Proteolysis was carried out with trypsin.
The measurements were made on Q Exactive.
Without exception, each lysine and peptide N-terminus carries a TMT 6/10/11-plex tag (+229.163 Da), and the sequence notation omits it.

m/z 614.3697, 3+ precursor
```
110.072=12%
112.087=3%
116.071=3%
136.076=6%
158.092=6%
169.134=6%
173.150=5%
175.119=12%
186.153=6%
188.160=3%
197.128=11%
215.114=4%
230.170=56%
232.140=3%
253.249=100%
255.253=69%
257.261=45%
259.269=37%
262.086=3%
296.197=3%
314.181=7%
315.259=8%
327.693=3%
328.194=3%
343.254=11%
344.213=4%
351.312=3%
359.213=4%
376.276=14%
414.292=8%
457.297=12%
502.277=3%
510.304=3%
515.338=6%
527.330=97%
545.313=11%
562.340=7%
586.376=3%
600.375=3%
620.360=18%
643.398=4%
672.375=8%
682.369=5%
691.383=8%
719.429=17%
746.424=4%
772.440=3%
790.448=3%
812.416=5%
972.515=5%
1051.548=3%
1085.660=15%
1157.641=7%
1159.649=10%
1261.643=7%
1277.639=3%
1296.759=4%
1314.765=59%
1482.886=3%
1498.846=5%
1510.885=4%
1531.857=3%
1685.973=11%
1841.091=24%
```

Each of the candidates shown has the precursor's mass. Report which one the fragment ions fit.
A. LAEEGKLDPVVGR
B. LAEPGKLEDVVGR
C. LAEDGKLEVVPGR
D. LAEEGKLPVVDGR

Candidate A: LAEEGKLDPVVGR. Matched b and y ions per candidate: 10 for A, 7 for B, 7 for C and 8 for D.

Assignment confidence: secure, 99%
Annotated peaks:
y1	175.119
y2	232.140
y5	527.330
y12	1498.846
b1	343.254
b2	414.292
b4	672.375
b7^2	600.375
b8	1314.765
b10	1510.885
y1-NH3	158.092
y2-NH3	215.114
y3-NH3	314.181
y5-NH3	510.304
b8-H2O	1296.759
a1	315.259
a3	515.338
a10	1482.886
parent	1841.091
int(PVV)	296.197
int(KLD)	586.376
int(GKLD)	643.398
imm R-NH3	112.087
whole tag	230.170